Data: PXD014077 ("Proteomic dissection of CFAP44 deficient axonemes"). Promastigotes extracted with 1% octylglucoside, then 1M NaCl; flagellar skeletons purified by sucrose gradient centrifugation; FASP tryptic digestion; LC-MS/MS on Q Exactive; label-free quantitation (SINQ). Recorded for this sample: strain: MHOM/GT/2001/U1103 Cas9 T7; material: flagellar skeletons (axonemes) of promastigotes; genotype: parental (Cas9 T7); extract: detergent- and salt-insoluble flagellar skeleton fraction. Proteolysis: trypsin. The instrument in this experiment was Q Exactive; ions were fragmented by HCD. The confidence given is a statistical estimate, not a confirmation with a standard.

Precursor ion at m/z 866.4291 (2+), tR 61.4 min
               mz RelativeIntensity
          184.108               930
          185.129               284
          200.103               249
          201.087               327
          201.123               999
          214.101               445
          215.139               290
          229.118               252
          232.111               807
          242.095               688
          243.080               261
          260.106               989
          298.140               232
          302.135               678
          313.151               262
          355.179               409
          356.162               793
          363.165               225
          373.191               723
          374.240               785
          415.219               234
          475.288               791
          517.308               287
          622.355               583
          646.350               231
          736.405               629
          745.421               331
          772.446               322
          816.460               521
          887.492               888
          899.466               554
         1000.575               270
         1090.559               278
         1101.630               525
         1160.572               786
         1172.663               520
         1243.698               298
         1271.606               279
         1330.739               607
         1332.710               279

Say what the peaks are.
internal LA 185.129, internal AQ 200.103, a2 232.111, b2-H2O 242.095, b2-NH3 243.080, b2 260.106, b3-H2O 355.179, b3-NH3 356.162, internal NFT 363.165, b3 373.191, y4 374.240, y5 475.288, y6 622.355, y7 736.405, y8 899.466, y11 1160.572, y12-NH3 1271.606

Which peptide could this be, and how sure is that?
{"QMLAQGGFYNFTGGIK": "99%"}

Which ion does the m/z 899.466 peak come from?
The annotation at m/z 899.466 is y8, which stands for the last 8 residues (YNFTGGIK), charge 1+.

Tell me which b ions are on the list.
b2 and b3.

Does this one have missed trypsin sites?
Zero missed sites.

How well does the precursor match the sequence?
m/z calculated: 866.4298. Resulting error: -0.8 ppm.